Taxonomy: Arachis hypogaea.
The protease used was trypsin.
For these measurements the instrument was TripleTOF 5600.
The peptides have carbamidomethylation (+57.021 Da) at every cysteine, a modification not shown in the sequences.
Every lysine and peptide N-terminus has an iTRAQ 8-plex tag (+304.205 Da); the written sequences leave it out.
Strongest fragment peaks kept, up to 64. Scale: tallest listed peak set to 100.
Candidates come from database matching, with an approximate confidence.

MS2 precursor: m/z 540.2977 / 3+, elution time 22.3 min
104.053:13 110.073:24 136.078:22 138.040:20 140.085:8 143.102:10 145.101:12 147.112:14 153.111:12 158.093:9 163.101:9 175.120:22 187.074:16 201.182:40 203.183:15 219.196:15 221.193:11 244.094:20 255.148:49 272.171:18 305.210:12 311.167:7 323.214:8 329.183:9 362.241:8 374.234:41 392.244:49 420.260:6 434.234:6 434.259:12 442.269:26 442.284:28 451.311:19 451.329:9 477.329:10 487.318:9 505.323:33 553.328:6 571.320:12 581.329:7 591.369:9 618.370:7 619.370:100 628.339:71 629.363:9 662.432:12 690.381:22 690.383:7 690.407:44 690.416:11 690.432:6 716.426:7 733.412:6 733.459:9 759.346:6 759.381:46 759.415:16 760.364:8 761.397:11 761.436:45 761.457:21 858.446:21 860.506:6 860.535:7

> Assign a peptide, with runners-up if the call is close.
SLNAAVMGEGLPR 0.99

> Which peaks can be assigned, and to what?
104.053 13 M immonium
110.073 24 unknown
136.078 22 unknown
138.040 20 unknown
140.085 8 unknown
143.102 10 unknown
145.101 12 unknown
147.112 14 unknown
153.111 12 unknown
158.093 9 y1-NH3
163.101 9 unknown
175.120 22 y1
187.074 16 unknown
201.182 40 unknown
203.183 15 unknown
219.196 15 unknown
221.193 11 unknown
244.094 20 int GEG
255.148 49 y2-NH3
272.171 18 y2
305.210 12 intact tag
311.167 7 unknown
323.214 8 unknown
329.183 9 unknown
362.241 8 unknown
374.234 41 unknown
392.244 49 b1
420.260 6 unknown
434.234 6 unknown
434.259 12 unknown
442.269 26 unknown
442.284 28 unknown
451.311 19 unknown
451.329 9 unknown
477.329 10 a2
487.318 9 b2-H2O
505.323 33 b2
553.328 6 unknown
571.320 12 y5
581.329 7 unknown
591.369 9 a3
618.370 7 unknown
619.370 100 b3
628.339 71 y6
629.363 9 unknown
662.432 12 unknown
690.381 22 unknown
690.383 7 unknown
690.407 44 b4
690.416 11 unknown
690.432 6 unknown
716.426 7 unknown
733.412 6 unknown
733.459 9 unknown
759.346 6 unknown
759.381 46 y7
759.415 16 unknown
760.364 8 unknown
761.397 11 unknown
761.436 45 b5
761.457 21 unknown
858.446 21 y8
860.506 6 b6
860.535 7 unknown

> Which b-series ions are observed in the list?
b1, b2, b3, b4, b5 and b6.

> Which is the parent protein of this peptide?
Clustered mitochondria protein homolog (Ahy_A08g040321, A0A445BZL8), residues 1295 to 1307.

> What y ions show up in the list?
y1, y2, y5, y6, y7 and y8.